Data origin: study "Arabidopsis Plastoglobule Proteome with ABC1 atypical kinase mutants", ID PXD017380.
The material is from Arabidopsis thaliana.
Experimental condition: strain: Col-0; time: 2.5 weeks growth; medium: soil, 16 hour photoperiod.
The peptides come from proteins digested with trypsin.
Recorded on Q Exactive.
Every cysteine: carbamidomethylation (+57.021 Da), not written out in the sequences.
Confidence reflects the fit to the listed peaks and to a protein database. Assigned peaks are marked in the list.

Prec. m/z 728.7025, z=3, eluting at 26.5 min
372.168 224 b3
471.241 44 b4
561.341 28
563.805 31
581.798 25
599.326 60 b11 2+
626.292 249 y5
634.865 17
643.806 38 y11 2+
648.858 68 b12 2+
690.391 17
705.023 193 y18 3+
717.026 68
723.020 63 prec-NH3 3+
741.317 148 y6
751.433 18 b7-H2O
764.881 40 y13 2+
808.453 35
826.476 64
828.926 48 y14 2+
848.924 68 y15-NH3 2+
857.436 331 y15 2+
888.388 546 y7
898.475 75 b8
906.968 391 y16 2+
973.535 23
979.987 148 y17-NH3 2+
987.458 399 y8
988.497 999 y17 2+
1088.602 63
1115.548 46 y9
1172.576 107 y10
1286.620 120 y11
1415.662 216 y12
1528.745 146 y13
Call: AHYVGKLENGKVFDSSYNR (prob. 0.99)
PTMs: none
Calculated mass: 2183.0760 Da
Matched intensity: 93%
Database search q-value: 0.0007